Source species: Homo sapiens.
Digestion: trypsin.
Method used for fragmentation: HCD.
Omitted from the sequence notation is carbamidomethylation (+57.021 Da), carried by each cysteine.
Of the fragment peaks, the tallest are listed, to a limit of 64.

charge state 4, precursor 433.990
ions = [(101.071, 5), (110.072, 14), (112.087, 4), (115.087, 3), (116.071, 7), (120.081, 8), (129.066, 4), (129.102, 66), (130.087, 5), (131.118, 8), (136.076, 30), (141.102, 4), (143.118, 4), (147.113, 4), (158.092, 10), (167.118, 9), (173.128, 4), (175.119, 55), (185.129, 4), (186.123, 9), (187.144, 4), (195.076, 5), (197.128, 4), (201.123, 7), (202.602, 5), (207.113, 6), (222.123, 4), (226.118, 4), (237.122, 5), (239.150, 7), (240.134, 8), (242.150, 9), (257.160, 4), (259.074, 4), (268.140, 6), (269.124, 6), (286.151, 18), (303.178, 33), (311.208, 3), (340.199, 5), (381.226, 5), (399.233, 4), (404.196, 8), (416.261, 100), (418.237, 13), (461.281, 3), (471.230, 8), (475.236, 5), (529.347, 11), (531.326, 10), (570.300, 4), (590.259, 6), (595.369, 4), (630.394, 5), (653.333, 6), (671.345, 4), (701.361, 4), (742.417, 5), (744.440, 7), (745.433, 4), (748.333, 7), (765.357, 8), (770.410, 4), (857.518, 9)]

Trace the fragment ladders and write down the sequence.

Since the precursor at m/z 433.990 has charge 4+, its neutral mass is 1731.931 Da.

Beginning at water plus a proton (19.018), read the y ions from the C-terminus:
y1 175.119: +156.101 = R
y2 303.178: +128.059 = Q
y3 416.261: +113.083 = L/I
y4 529.347: +113.086 = L/I
y5 630.394: +101.047 = T
y6 744.440: +114.046 = N
y7 857.518: +113.078 = L/I
Spacing between the final y ion and MH+: 875.42 = a gap, left open

b-ion ladder, read starting at the N-terminus, from a single proton (1.007):
b2 257.160: +256.153 = a gap that could be K + Q
b3 404.196: +147.036 = M(+15.99)
b4 475.236: +71.040 = A
b5 590.259: +115.023 = D
b7 748.333: +158.074 = a gap that could be A + S, or G + T

Between the cleavages of b 748.333 and y 857.518, by the precursor mass: 128.09 = K

From these steps alone: [256.153]M[+15.9949]AD[158.074]KLNTLLQR. Leu and Ile weigh the same, so both are written L.

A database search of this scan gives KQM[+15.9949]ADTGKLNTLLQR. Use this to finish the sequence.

The gap of 256.153 is KQ, calculated 256.154.
The gap of 158.074 is TG, calculated 158.069.
Its calculated mass is 1731.930 Da, and the precursor gives 1731.931.

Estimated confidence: very strong, 99%
Peak labels: immonium Q at 101.071, immonium R-NH3 at 112.087, b2-H2O++ at 120.081, y1-NH3 at 158.092, y1 at 175.119, int. GK at 186.123, b3++ at 202.602, b2-H2O at 239.150, b2-NH3 at 240.134, int. LQ at 242.150, b2 at 257.160, y2-NH3 at 286.151, y2 at 303.178, b3-CH4SO at 340.199, y3-NH3 at 399.233, b3 at 404.196, y3 at 416.261, b4 at 475.236, y4 at 529.347, b5 at 590.259, y5 at 630.394, y6 at 744.440, b7 at 748.333, y7 at 857.518
Probable co-eluting peptide: RQGEVTVLSVGR, 3+, precursor 434.25. Ions: y4 at 418.237, b4 at 471.230, y5 at 531.326, b5 at 570.300, b6 at 671.345